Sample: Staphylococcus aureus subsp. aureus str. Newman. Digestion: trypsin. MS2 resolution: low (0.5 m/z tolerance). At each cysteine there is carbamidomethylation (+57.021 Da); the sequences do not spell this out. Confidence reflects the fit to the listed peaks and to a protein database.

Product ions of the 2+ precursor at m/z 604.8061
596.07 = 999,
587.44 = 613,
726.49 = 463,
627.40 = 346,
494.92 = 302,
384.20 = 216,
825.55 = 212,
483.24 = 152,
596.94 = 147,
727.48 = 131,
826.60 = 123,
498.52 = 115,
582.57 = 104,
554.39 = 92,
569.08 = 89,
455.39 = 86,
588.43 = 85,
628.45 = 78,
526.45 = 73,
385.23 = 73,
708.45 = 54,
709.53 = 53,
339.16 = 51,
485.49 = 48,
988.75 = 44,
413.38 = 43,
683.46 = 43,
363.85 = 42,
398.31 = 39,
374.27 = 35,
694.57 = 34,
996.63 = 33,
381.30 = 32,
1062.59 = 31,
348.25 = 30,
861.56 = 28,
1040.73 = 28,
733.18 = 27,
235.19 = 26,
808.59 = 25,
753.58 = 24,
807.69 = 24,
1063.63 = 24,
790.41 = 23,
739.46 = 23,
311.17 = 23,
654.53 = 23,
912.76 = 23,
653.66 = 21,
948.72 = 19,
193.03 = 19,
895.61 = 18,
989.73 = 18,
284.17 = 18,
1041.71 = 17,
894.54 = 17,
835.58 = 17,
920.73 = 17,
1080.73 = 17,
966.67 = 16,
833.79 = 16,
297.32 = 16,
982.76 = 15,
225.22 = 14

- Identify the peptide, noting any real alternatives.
  GYYVVTQNHK
Probability correct: 99%

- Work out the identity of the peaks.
  363.85 y6++, 381.30 y3-NH3, 384.20 b3, 385.23 b3 isotope, 398.31 y3, 413.38 y7++, 455.39 a4, 483.24 b4, 494.92 y8++, 526.45 y4, 554.39 a5, 582.57 b5, 596.07 precursor-H2O++, 627.40 y5, 628.45 y5 isotope, 683.46 b6, 708.45 y6-H2O, 726.49 y6, 727.48 y6 isotope, 808.59 y7-NH3, 825.55 y7, 826.60 y7 isotope, 988.75 y8, 989.73 y8 isotope, 1062.59 b9, 1063.63 b9 isotope

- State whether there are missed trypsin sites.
  No.

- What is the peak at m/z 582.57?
  The ion at m/z 582.57 is b5, corresponding to the first 5 residues (GYYVV), charge 1+.